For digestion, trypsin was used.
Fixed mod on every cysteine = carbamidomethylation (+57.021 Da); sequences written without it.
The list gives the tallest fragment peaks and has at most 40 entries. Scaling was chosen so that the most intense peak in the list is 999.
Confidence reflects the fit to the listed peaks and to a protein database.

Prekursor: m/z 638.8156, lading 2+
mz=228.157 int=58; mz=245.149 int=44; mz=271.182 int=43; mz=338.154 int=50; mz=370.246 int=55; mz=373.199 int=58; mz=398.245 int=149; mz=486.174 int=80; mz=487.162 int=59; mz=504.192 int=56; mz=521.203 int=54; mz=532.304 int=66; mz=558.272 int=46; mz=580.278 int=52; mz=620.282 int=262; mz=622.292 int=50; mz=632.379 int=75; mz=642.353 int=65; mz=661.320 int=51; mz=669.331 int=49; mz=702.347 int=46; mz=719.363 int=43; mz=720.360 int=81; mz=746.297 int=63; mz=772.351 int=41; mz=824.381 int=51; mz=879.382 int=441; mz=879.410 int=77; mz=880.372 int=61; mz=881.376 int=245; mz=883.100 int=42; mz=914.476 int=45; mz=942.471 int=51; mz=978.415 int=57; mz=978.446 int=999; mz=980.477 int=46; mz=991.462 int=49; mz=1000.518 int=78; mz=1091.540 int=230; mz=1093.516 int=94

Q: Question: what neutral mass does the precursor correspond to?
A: Neutral mass: 1275.617 Da; formula: (m/z − 1.00728) × 2.

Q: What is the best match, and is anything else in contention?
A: GQIVCVVEGCR, probability 0.99

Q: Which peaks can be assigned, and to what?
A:
- a4, 370.25
- b4, 398.25
- y4-NH3, 504.19
- y4, 521.20
- b5, 558.27
- y5, 620.28
- y6, 719.36
- y7, 879.38
- a9, 914.48
- b9, 942.47
- y8, 978.45
- y9, 1091.54

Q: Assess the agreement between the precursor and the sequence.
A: Against the calculated m/z of 638.8105, the error is +8.0 ppm.

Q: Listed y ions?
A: y4, y5, y6, y7, y8 and y9.

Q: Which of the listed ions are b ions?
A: b4, b5 and b9.

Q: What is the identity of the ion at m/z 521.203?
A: Ion: y4. m/z: 521.203. Corresponds to the last 4 residues (EGCR), charge 1+.